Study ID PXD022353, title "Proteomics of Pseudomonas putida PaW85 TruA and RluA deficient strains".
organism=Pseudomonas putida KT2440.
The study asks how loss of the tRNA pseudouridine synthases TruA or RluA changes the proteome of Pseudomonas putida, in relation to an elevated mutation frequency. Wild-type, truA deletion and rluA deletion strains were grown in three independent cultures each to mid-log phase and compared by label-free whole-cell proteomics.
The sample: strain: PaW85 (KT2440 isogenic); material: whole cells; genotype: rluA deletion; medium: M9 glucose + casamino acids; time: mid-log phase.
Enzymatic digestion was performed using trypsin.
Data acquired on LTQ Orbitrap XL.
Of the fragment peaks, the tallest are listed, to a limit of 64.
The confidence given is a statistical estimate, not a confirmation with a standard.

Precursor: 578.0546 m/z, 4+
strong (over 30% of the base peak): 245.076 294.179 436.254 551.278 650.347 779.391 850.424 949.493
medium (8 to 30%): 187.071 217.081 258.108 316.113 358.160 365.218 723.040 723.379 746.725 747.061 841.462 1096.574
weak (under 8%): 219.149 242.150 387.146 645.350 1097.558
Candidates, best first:
1) AADEIQKLTDKFVAEVDAAFK: firm, 99%
PTMs: none
Molecular formula: C104H165N25O34
Theoretical neutral mass: 2308.1951 Da
Precursor error: -2.5 ppm
Explained intensity: 96%
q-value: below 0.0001
Protein match: Ribosome-recycling factor (frr, Q88MH7)
Location: 156-176
Protein's organism: Pseudomonas putida
Measured neutral mass: 2308.189 Da
Peak annotations:
| m/z | ion |
|---|---|
| 850.424 | y8 |
| 245.076 | DE internal |
| 551.278 | y5 |
| 949.493 | y9 |
| 436.254 | y4 |
| 650.347 | y6 |
| 779.391 | y7 |
| 294.179 | y2 |
| 723.379 | y19^3 M+1 |
| 258.108 | b3 |
| 316.113 | ADE internal |
| 217.081 | TD internal |
| 723.040 | y19^3 |
| 1096.574 | y10 |
| 365.218 | y3 |
| 747.061 | y20^3 M+1 |
| 187.071 | AD internal |
| 746.725 | y20^3 |
| 841.462 | y15^2 |
| 358.160 | DEI internal |
| 242.150 | IQ internal |
| 387.146 | b4 |